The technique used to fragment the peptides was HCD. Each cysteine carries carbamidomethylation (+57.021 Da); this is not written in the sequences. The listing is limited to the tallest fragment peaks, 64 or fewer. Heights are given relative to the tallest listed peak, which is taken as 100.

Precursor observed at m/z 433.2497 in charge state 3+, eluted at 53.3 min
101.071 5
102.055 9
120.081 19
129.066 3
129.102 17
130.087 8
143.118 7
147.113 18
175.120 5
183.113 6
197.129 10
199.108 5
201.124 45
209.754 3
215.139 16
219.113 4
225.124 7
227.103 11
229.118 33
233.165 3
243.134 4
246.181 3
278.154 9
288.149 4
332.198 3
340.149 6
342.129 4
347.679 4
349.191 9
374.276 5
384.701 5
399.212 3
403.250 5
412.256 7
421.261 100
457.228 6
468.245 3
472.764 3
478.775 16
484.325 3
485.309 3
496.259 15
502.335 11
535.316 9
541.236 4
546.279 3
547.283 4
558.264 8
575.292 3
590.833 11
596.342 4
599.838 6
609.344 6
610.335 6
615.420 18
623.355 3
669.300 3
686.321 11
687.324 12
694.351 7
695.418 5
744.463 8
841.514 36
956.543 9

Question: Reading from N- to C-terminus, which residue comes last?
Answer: Lysine (K)

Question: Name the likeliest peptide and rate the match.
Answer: VEIDPEIQKVK
Probability: 99%
Close rivals: none

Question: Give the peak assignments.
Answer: Imm-Q 101.07, Imm-E 102.06, y1-H2O 129.10, y1-NH3 130.09, y1 147.11, int PE-CO 199.11, a2 201.12, int EI-CO 215.14, int EI-H2O 225.12, int PE 227.10, b2 229.12, int EI 243.13, y2 246.18, int DPE 342.13, y3 374.28, y7-H2O++ 412.26, y7++ 421.26, b4 457.23, int PEIQ 468.25, y8++ 478.78, y4-H2O 484.33, y4-NH3 485.31, y4 502.34, y9++ 535.32, y10-H2O++ 590.83, int PEIQK 596.34, y10++ 599.84, y5 615.42, y6 744.46, y7 841.51, y8 956.54
Looks chimeric with: QRDTGQIFAMK [z=3] - y2 278.15, y3 349.19, y4 496.26, b5 558.26, y5 609.34, b6 686.32